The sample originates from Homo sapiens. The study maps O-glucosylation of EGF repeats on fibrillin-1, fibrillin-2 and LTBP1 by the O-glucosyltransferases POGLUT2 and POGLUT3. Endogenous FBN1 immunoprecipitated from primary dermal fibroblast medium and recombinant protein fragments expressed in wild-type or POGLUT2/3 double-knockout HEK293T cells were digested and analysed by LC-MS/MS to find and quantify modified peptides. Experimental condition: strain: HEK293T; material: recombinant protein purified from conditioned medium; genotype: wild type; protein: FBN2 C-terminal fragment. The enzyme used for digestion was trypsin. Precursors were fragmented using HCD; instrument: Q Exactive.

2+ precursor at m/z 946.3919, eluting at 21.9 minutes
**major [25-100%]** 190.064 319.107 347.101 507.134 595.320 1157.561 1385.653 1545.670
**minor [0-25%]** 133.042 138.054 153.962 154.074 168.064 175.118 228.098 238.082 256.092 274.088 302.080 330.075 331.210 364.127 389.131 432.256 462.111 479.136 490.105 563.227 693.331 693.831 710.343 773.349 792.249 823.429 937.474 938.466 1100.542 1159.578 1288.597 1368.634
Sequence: (cam)-C(cam)EC(cam)PMGYNLDYTGVR
Est. probability: 0.55
Alternative assignments: C(cam)E(cam)C(cam)PMGYNLDYTGVR (confidence 0.20)
Localization is not certain.
Neutral mass: 1890.769 Da
Labelled peaks for the leading candidate: y1 175.12; y3 331.21; y4 432.26; y5 595.32; y6 710.34; y7 823.43; y8 937.47; y9 1100.54; y10 1157.56; y11 1288.60; y12 1385.65; y12 2+ 693.33; y13 1545.67; y13 2+ 773.35; b2 347.10; b3 507.13; b6 792.25; y12-NH3 1368.63; a1 190.06; a2 319.11; a3 479.14; C(cam)PM internal 389.13; PMGYN internal 563.23; immonium C(cam) 133.04; y12 2+ 13C 693.83